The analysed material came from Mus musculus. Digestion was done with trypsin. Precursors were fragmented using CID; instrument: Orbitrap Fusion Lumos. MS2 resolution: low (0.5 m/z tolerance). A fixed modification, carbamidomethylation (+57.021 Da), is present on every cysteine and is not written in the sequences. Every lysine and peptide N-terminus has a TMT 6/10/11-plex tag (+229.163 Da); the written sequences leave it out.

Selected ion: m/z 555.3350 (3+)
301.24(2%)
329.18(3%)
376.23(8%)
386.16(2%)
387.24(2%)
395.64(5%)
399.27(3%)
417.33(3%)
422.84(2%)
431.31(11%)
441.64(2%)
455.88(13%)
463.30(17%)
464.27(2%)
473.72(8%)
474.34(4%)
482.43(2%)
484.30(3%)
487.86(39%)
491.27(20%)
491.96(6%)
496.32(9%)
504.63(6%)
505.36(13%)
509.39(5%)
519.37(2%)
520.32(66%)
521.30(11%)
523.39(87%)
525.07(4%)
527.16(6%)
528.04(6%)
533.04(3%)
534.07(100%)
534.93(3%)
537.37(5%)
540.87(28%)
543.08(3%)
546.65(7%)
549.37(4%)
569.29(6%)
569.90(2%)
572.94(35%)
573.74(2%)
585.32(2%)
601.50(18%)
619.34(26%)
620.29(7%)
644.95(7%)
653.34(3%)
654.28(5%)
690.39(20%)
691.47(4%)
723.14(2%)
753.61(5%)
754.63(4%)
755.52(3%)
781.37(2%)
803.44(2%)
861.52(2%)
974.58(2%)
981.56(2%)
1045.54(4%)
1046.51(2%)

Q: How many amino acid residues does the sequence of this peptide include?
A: 12 amino acid residues.

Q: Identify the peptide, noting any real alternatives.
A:
1. RGSIM[Oxidation]ALAVGSK [very high]

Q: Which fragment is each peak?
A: 376.23 y1; 386.16 b1; 431.31 b6²⁺; 463.30 y2; 464.27 y2 iso1; 487.86 b7²⁺; 520.32 y3; 521.30 y3 iso1; 523.39 b8²⁺; 572.94 b9²⁺; 601.50 b10²⁺; 619.34 y4; 620.29 y4 iso1; 644.95 b11²⁺; 690.39 y5; 691.47 y5 iso1; 803.44 y6; 861.52 b6; 974.58 b7; 1045.54 b8; 1046.51 b8 iso1

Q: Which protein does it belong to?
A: Collagen alpha-3(VI) chain (Col6a3, E9PWQ3), residues 573 to 584.

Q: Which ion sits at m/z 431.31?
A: The ion b6²⁺ accounts for m/z 431.31: the first 6 residues (RGSIMA), charge 2+.

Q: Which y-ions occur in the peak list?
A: y1, y2, y3, y4, y5 and y6.